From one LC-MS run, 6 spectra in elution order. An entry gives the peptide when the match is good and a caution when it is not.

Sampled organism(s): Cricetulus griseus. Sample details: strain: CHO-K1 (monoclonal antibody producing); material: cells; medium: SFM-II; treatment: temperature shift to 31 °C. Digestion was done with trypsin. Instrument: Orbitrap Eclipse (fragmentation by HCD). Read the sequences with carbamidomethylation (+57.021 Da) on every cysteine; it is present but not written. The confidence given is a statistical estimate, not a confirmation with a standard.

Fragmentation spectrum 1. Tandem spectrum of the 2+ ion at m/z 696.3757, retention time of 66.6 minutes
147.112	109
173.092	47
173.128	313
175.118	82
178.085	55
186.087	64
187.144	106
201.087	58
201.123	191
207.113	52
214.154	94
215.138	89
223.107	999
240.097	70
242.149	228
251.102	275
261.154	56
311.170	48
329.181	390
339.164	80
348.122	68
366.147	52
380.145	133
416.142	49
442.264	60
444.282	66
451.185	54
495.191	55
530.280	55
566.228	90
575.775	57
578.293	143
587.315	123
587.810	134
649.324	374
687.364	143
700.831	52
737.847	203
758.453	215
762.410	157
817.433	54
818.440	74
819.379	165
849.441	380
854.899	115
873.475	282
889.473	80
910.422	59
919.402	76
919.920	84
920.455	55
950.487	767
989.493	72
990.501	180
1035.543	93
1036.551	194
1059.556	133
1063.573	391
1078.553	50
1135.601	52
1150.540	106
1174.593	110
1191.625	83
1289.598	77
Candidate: SLQITSIANSTTR
Probability: 0.99
Error: -3.4 ppm
Bonds covered: 8 of 12
Peptide ends: one end was not made by the enzyme
Assignments:
147.112	109	n/a
173.092	47	n/a
173.128	313	a2
175.118	82	y1
178.085	55	n/a
186.087	64	int AN
187.144	106	int IT-CO
201.087	58	n/a
201.123	191	b2
207.113	52	n/a
214.154	94	int LQ-CO
215.138	89	int IT
223.107	999	n/a
240.097	70	n/a
242.149	228	int LQ
251.102	275	n/a
261.154	56	n/a
311.170	48	b3-H2O
329.181	390	b3
339.164	80	n/a
348.122	68	n/a
366.147	52	n/a
380.145	133	n/a
416.142	49	n/a
442.264	60	b4
444.282	66	n/a
451.185	54	n/a
495.191	55	n/a
530.280	55	n/a
566.228	90	n/a
575.775	57	n/a
578.293	143	y5
587.315	123	y11-H2O++
587.810	134	y11-NH3++
649.324	374	y6
687.364	143	prec-H2O++
700.831	52	n/a
737.847	203	n/a
758.453	215	n/a
762.410	157	y7
817.433	54	n/a
818.440	74	n/a
819.379	165	n/a
849.441	380	y8
854.899	115	n/a
873.475	282	n/a
889.473	80	n/a
910.422	59	n/a
919.402	76	n/a
919.920	84	n/a
920.455	55	n/a
950.487	767	y9
989.493	72	n/a
990.501	180	n/a
1035.543	93	n/a
1036.551	194	n/a
1059.556	133	n/a
1063.573	391	y10
1078.553	50	n/a
1135.601	52	n/a
1150.540	106	n/a
1174.593	110	y11-NH3
1191.625	83	y11
1289.598	77	n/a

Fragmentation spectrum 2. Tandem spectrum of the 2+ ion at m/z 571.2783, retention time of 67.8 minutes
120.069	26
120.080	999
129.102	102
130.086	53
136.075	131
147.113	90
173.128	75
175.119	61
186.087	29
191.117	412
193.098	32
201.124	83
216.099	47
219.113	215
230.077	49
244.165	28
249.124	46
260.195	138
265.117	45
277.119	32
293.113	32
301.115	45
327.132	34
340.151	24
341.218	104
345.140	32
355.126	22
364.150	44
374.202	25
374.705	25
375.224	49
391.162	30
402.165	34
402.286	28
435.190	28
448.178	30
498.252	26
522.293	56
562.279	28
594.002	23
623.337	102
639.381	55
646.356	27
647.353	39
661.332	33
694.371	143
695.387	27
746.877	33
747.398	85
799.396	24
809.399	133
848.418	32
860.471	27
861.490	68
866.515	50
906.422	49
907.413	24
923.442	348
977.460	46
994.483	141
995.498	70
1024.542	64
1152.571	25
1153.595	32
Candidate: FANDATFDIK
Probability: 0.99
Error: -2.7 ppm
Bonds covered: 9 of 9
Peptide ends: one end was not made by the enzyme
Assignments:
120.069	26	n/a
120.080	999	F immonium
129.102	102	y1-H2O
130.086	53	y1-NH3
136.075	131	n/a
147.113	90	y1
173.128	75	n/a
175.119	61	n/a
186.087	29	int AN
191.117	412	a2
193.098	32	n/a
201.124	83	n/a
216.099	47	n/a
219.113	215	b2
230.077	49	int ND
244.165	28	n/a
249.124	46	int TF
260.195	138	y2
265.117	45	n/a
277.119	32	n/a
293.113	32	n/a
301.115	45	int AND
327.132	34	n/a
340.151	24	n/a
341.218	104	n/a
345.140	32	n/a
355.126	22	n/a
364.150	44	int TFD
374.202	25	n/a
374.705	25	n/a
375.224	49	y3
391.162	30	n/a
402.165	34	n/a
402.286	28	n/a
435.190	28	n/a
448.178	30	b4
498.252	26	n/a
522.293	56	y4
562.279	28	prec-H2O++
594.002	23	n/a
623.337	102	y5
639.381	55	n/a
646.356	27	n/a
647.353	39	n/a
661.332	33	n/a
694.371	143	y6
695.387	27	n/a
746.877	33	n/a
747.398	85	n/a
799.396	24	n/a
809.399	133	y7
848.418	32	n/a
860.471	27	n/a
861.490	68	n/a
866.515	50	n/a
906.422	49	y8-NH3
907.413	24	n/a
923.442	348	y8
977.460	46	y9-NH3
994.483	141	y9
995.498	70	n/a
1024.542	64	n/a
1152.571	25	n/a
1153.595	32	n/a

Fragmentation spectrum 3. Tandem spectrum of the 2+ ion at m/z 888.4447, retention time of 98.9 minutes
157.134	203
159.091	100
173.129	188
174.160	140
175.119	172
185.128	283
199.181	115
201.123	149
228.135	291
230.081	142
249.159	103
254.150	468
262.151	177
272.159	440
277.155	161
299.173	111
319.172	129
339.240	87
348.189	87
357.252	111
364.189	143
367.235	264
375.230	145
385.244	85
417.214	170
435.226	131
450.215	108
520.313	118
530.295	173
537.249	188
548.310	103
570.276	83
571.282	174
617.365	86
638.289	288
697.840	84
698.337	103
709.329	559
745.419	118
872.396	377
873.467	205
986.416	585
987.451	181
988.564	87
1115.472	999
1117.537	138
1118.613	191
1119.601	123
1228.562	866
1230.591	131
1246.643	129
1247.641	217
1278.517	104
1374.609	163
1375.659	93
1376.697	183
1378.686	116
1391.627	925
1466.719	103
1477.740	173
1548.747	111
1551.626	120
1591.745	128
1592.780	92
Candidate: LNATEEMLQ(+0.98)QELLSR
Probability: 0.25
Assignments:
157.134	203	n/a
159.091	100	n/a
173.129	188	n/a
174.160	140	n/a
175.119	172	y1
185.128	283	n/a
199.181	115	n/a
201.123	149	n/a
228.135	291	b2
230.081	142	n/a
249.159	103	n/a
254.150	468	n/a
262.151	177	y2
272.159	440	n/a
277.155	161	n/a
299.173	111	b3
319.172	129	n/a
339.240	87	n/a
348.189	87	n/a
357.252	111	n/a
364.189	143	n/a
367.235	264	n/a
375.230	145	y3
385.244	85	n/a
417.214	170	n/a
435.226	131	n/a
450.215	108	n/a
520.313	118	n/a
530.295	173	n/a
537.249	188	n/a
548.310	103	n/a
570.276	83	n/a
571.282	174	n/a
617.365	86	y5
638.289	288	n/a
697.840	84	n/a
698.337	103	n/a
709.329	559	n/a
745.419	118	y6
872.396	377	n/a
873.467	205	n/a
986.416	585	n/a
987.451	181	n/a
988.564	87	n/a
1115.472	999	n/a
1117.537	138	n/a
1118.613	191	n/a
1119.601	123	n/a
1228.562	866	n/a
1230.591	131	y10-NH3
1246.643	129	n/a
1247.641	217	y10
1278.517	104	n/a
1374.609	163	n/a
1375.659	93	n/a
1376.697	183	y11
1378.686	116	n/a
1391.627	925	n/a
1466.719	103	n/a
1477.740	173	y12
1548.747	111	y13
1551.626	120	n/a
1591.745	128	n/a
1592.780	92	n/a

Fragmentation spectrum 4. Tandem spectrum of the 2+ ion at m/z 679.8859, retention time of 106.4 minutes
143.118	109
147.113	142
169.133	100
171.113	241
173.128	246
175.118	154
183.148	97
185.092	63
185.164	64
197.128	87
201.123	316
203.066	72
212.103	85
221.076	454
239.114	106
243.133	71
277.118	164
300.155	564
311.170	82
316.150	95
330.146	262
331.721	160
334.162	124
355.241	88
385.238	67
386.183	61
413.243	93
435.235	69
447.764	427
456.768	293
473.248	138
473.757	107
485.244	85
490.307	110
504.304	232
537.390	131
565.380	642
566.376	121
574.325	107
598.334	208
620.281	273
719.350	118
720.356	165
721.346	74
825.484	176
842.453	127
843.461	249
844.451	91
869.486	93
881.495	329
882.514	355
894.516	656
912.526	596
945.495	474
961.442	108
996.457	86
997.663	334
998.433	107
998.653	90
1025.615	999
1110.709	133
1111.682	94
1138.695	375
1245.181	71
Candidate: VRVPLPYSILSD
Probability: 0.99
Error: -2.4 ppm
Bonds covered: 6 of 11
Peptide ends: one end was not made by the enzyme
Assignments:
143.118	109	n/a
147.113	142	n/a
169.133	100	int VP-CO
171.113	241	n/a
173.128	246	int SI-CO
175.118	154	n/a
183.148	97	n/a
185.092	63	n/a
185.164	64	n/a
197.128	87	int VP
201.123	316	int SI
203.066	72	y2-H2O
212.103	85	n/a
221.076	454	y2
239.114	106	n/a
243.133	71	n/a
277.118	164	n/a
300.155	564	n/a
311.170	82	n/a
316.150	95	y3-H2O
330.146	262	n/a
331.721	160	b6++
334.162	124	y3
355.241	88	b3
385.238	67	n/a
386.183	61	n/a
413.243	93	n/a
435.235	69	n/a
447.764	427	b8-H2O++
456.768	293	b8++
473.248	138	n/a
473.757	107	n/a
485.244	85	n/a
490.307	110	n/a
504.304	232	b9-H2O++
537.390	131	n/a
565.380	642	b5
566.376	121	n/a
574.325	107	int PYSIL
598.334	208	n/a
620.281	273	n/a
719.350	118	n/a
720.356	165	n/a
721.346	74	n/a
825.484	176	n/a
842.453	127	n/a
843.461	249	n/a
844.451	91	n/a
869.486	93	n/a
881.495	329	n/a
882.514	355	n/a
894.516	656	b8-H2O
912.526	596	b8
945.495	474	n/a
961.442	108	n/a
996.457	86	n/a
997.663	334	n/a
998.433	107	n/a
998.653	90	n/a
1025.615	999	b9
1110.709	133	n/a
1111.682	94	n/a
1138.695	375	b10
1245.181	71	n/a

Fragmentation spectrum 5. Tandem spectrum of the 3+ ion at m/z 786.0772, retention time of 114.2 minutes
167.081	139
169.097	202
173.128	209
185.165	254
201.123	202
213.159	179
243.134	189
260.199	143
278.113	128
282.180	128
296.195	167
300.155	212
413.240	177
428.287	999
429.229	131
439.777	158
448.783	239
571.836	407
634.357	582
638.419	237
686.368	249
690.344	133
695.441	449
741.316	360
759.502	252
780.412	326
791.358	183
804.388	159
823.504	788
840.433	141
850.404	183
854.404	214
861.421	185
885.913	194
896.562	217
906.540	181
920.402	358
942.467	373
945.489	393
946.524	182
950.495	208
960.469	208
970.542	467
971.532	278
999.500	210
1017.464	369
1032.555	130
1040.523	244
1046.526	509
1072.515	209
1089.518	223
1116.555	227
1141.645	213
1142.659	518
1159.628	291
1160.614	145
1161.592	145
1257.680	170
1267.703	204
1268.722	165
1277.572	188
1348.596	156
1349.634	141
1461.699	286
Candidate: IVSW(+31.99)SQAGVEPSIM(+15.99)GAGPIPAIK
Probability: 0.85
Error: -2.0 ppm
Bonds covered: 11 of 22
Assignments:
167.081	139	n/a
169.097	202	n/a
173.128	209	n/a
185.165	254	a2
201.123	202	n/a
213.159	179	b2
243.134	189	n/a
260.199	143	y2
278.113	128	n/a
282.180	128	b3-H2O
296.195	167	n/a
300.155	212	n/a
413.240	177	n/a
428.287	999	y4
429.229	131	n/a
439.777	158	n/a
448.783	239	n/a
571.836	407	n/a
634.357	582	y13++
638.419	237	y6
686.368	249	n/a
690.344	133	n/a
695.441	449	y7
741.316	360	n/a
759.502	252	n/a
780.412	326	prec-NH3+++
791.358	183	n/a
804.388	159	b7
823.504	788	y9
840.433	141	n/a
850.404	183	n/a
854.404	214	n/a
861.421	185	b8
885.913	194	n/a
896.562	217	n/a
906.540	181	y10-CH4SO
920.402	358	n/a
942.467	373	b9-H2O
945.489	393	n/a
946.524	182	n/a
950.495	208	n/a
960.469	208	b9
970.542	467	y10
971.532	278	n/a
999.500	210	n/a
1017.464	369	n/a
1032.555	130	n/a
1040.523	244	n/a
1046.526	509	n/a
1072.515	209	b10-NH3
1089.518	223	b10
1116.555	227	n/a
1141.645	213	n/a
1142.659	518	n/a
1159.628	291	n/a
1160.614	145	n/a
1161.592	145	n/a
1257.680	170	n/a
1267.703	204	y13
1268.722	165	n/a
1277.572	188	n/a
1348.596	156	n/a
1349.634	141	n/a
1461.699	286	n/a

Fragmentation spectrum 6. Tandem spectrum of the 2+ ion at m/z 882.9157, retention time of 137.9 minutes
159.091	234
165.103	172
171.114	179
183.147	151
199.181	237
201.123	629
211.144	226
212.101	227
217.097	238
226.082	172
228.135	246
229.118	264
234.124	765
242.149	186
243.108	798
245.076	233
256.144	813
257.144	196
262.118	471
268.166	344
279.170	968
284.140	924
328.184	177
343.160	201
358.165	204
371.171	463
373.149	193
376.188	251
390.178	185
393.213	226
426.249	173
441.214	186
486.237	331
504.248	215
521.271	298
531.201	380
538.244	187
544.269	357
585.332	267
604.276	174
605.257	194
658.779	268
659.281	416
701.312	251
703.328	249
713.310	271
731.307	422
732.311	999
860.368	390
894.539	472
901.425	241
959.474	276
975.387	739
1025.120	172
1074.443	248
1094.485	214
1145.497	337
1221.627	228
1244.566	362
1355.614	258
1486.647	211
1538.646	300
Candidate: GLPWSCSIEDVQNFL
Probability: 0.99
Error: -1.1 ppm
Bonds covered: 8 of 14
Peptide ends: one end was not made by the enzyme
Assignments:
159.091	234	W immonium
165.103	172	n/a
171.114	179	b2
183.147	151	n/a
199.181	237	n/a
201.123	629	n/a
211.144	226	n/a
212.101	227	n/a
217.097	238	n/a
226.082	172	n/a
228.135	246	n/a
229.118	264	n/a
234.124	765	n/a
242.149	186	n/a
243.108	798	n/a
245.076	233	n/a
256.144	813	n/a
257.144	196	n/a
262.118	471	n/a
268.166	344	b3
279.170	968	y2
284.140	924	n/a
328.184	177	n/a
343.160	201	int DVQ
358.165	204	n/a
371.171	463	int PWS
373.149	193	n/a
376.188	251	y3-NH3
390.178	185	int QNF
393.213	226	y3
426.249	173	n/a
441.214	186	n/a
486.237	331	n/a
504.248	215	y4-NH3
521.271	298	y4
531.201	380	int PWSC
538.244	187	n/a
544.269	357	n/a
585.332	267	n/a
604.276	174	n/a
605.257	194	n/a
658.779	268	n/a
659.281	416	n/a
701.312	251	b6
703.328	249	n/a
713.310	271	n/a
731.307	422	n/a
732.311	999	n/a
860.368	390	n/a
894.539	472	n/a
901.425	241	b8
959.474	276	y8-H2O
975.387	739	n/a
1025.120	172	n/a
1074.443	248	n/a
1094.485	214	n/a
1145.497	337	b10
1221.627	228	n/a
1244.566	362	b11
1355.614	258	b12-NH3
1486.647	211	b13
1538.646	300	n/a